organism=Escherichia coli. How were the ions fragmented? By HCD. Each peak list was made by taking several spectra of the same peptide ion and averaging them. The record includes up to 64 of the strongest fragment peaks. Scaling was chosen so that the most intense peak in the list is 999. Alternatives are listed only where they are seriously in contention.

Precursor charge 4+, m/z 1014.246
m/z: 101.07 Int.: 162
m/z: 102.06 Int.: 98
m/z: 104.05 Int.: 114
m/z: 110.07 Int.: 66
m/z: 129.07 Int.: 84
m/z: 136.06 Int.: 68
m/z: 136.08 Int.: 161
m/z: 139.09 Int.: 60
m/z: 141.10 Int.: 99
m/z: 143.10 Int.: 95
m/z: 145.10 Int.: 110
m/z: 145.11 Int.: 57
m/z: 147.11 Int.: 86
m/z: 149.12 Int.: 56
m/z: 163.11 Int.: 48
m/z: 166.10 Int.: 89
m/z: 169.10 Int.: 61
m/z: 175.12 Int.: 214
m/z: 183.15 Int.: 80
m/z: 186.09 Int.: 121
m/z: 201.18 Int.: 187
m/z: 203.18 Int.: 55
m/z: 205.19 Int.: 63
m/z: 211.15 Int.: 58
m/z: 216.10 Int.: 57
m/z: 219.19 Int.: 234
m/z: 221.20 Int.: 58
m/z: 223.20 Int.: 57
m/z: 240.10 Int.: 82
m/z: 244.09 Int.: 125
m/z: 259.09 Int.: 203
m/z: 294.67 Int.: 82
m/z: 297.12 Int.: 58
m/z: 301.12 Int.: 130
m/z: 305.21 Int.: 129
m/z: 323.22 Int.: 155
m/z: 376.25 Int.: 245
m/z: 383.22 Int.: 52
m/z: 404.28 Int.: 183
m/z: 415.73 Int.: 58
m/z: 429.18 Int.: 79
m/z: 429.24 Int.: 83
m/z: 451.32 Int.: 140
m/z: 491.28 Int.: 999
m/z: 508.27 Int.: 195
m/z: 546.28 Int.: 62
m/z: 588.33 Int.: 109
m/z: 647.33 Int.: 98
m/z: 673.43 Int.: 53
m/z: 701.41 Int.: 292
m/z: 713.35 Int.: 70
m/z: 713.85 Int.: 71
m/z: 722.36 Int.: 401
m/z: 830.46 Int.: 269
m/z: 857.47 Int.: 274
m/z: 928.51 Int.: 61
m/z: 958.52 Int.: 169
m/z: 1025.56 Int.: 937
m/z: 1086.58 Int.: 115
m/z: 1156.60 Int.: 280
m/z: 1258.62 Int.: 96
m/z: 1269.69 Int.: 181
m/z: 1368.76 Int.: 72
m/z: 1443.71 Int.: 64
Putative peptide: [iTRAQ8plex]-ADPLEQGAGDQGLMFGYATNETDVLMPAPITYAHR
Conf.: 99%
Modified residues: an iTRAQ 8-plex tag on the N-terminus
Formula: C171[13C]7H273N46[15N]O57S2
Bonds covered: 19 of 34
From protein: S-adenosylmethionine synthase (metK, P0A817)
Protein's organism: Escherichia coli
Assignments:
101.07	imm. Q
102.06	imm. E
104.05	imm. M
110.07	imm. H
129.07	int GA
136.08	imm. Y
141.10	int PA-CO
169.10	int PA
175.12	y1
183.15	int PL-CO
186.09	int QG
211.15	int PL
216.10	int TN
244.09	int DQ
301.12	int GDQ
305.21	cleaved tag
376.25	b1
383.22	y3
429.24	y7²⁺
491.28	b2
546.28	y4
588.33	b3
647.33	y5
673.43	a4
701.41	b4
830.46	b5
857.47	y7
928.51	y8
958.52	b6
1025.56	y9
1086.58	b8
1156.60	y10
1258.62	b10
1269.69	y11
1368.76	y12
1443.71	b12